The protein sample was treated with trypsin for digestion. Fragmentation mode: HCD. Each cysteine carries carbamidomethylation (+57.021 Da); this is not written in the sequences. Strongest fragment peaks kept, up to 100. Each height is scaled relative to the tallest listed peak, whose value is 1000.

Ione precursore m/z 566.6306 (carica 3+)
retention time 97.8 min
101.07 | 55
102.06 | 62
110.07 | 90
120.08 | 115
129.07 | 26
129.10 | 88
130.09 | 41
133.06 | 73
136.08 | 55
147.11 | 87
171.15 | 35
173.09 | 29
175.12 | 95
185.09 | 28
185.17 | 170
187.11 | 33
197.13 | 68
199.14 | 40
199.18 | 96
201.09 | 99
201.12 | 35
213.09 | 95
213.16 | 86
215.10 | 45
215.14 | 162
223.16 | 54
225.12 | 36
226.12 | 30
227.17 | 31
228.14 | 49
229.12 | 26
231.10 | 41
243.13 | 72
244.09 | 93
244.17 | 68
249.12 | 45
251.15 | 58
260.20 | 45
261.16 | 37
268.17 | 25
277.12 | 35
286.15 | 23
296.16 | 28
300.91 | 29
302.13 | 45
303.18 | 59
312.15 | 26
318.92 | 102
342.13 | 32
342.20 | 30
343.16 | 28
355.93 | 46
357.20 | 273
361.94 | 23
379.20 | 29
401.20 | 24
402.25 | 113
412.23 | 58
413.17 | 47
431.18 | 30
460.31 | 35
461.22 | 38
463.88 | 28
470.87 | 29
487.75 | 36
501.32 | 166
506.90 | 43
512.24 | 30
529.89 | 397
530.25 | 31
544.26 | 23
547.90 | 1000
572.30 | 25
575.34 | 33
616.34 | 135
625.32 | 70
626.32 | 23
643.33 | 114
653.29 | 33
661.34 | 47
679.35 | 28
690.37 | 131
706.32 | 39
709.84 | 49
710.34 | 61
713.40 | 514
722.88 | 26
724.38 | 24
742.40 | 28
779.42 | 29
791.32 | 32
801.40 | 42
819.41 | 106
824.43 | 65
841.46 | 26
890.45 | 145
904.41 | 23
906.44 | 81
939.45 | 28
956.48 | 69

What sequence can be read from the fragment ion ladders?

For the precursor at m/z 566.6306 in charge state 3+, the neutral mass is 1696.870 Da.

y ladder as read from the C-terminus, with water plus a proton (19.018) as the base:
y1 175.12: +156.10 = R
y2 303.18: +128.06 = Q
y3 402.25: +99.07 = V
y4 501.32: +99.07 = V
y5 616.34: +115.02 = D
y6 713.40: +97.06 = P
y7 841.46: +128.06 = Q
y8 956.48: +115.02 = D
MH+ - last y ion: 741.40 = a gap that this step does not resolve

The b ions, taken from the N-terminus, build up from a proton (1.007):
b2 213.16: +212.15 = maybe L/I + V; order not shown
b3 342.20: +129.04 = E
b5 572.30: +230.10 = maybe E + T, or M + V; order not shown
b6 643.33: +71.03 = A
b7 742.40: +99.07 = V

Together the steps give <212.15>E<230.10>AVDQPDVVQR, with each open stretch written as its mass.

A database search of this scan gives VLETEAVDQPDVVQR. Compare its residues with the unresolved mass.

212.15: VL, 212.152 by calculation
230.10: TE, 230.090 by calculation
Calculated mass 1696.863 Da; observed 1696.870 Da.

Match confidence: 99%
Peak identities:
ion	m/z
y1	175.12
y2	303.18
y3	402.25
y4	501.32
y5	616.34
y6	713.40
y6^2	357.20
y7	841.46
y8	956.48
b2	213.16
b3	342.20
b5	572.30
b6	643.33
b7	742.40
y7-NH3	824.43
y7-H2O^2	412.23
y8-NH3	939.45
b6-H2O	625.32
b7-H2O	724.38
a2	185.17
int. TEA	302.13
int. PDV	312.15
int. VDQ	343.16
int. TEAV	401.20
immonium Q	101.07
immonium E	102.06